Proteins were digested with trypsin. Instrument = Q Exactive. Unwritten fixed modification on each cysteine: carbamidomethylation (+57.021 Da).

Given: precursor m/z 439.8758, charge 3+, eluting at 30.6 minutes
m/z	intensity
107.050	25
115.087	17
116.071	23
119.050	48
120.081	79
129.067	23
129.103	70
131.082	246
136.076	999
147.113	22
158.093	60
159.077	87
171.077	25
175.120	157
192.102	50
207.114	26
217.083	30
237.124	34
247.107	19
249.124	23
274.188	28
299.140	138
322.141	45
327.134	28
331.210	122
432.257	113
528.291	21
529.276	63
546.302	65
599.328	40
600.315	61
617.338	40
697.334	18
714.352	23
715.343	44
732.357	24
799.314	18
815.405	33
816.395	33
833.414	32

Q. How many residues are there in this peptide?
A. Its length is 12 residues.

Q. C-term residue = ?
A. Arginine, R.

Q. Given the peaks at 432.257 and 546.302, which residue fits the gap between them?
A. Subtraction gives 114.045, which matches the residue mass of asparagine (N) (114.043).

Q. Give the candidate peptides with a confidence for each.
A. SAYYTDANTGVR
Probability correct: 0.99

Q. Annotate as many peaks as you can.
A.
* 131.082 = a2
* 136.076 = Imm-Y
* 158.093 = y1-NH3
* 159.077 = b2
* 175.120 = y1
* 217.083 = int(TD)
* 274.188 = y2
* 299.140 = int(YY-CO)
* 322.141 = b3
* 327.134 = int(YY)
* 331.210 = y3
* 432.257 = y4
* 528.291 = y5-H2O
* 529.276 = y5-NH3
* 546.302 = y5
* 599.328 = y6-H2O
* 600.315 = y6-NH3
* 617.338 = y6
* 714.352 = y7-H2O
* 715.343 = y7-NH3
* 815.405 = y8-H2O
* 816.395 = y8-NH3
* 833.414 = y8

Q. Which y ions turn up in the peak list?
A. y1, y2, y3, y4, y5, y6 and y8.

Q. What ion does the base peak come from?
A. m/z 136.076 corresponds to Imm-Y, i.e. the immonium ion of tyrosine.

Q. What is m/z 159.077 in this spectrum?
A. The identity of the m/z 159.077 peak is b2: the first 2 residues (SA), charge 1+.

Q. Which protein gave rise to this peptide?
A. DUF3798 domain-containing protein (HMPREF9195_00036, A0AA87NW78, Treponema medium), residues 370 to 381.